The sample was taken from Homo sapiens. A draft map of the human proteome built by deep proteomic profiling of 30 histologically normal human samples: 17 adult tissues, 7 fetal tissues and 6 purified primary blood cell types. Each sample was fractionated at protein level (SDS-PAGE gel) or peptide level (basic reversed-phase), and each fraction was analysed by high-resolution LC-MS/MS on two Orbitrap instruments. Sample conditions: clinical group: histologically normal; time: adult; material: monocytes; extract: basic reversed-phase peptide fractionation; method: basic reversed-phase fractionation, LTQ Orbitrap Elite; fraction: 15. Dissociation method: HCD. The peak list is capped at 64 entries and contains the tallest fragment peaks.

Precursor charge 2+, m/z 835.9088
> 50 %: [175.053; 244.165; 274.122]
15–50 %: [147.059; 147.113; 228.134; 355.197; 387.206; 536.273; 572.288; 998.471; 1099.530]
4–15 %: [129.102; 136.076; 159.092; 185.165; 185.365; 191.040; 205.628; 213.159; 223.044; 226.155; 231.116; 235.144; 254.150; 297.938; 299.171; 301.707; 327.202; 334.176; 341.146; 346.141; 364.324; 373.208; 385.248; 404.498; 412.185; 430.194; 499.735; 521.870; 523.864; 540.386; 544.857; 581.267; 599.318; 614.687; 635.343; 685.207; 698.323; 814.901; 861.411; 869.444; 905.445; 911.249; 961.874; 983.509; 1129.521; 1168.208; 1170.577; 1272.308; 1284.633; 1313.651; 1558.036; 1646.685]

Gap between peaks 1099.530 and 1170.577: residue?
Taking the difference yields 71.047, in agreement with alanine (A), residue mass 71.037.

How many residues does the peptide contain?
14 residues in total.

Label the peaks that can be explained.
129.102	y1-H2O
136.076	Y immonium
147.059	a1
147.113	y1
175.053	b1
185.165	int VL-CO
213.159	int VL
226.155	y2-H2O
228.134	int LN
244.165	y2
274.122	b2
299.171	int LNA
327.202	int VLN
334.176	int SFV
355.197	y3-H2O
373.208	y3
387.206	b3
536.273	y4
572.288	b5
635.343	y5
869.444	y7
998.471	y8
1099.530	y9
1170.577	y10

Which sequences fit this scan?
(carb)-MVLNATESFVYEPK (confidence 0.99)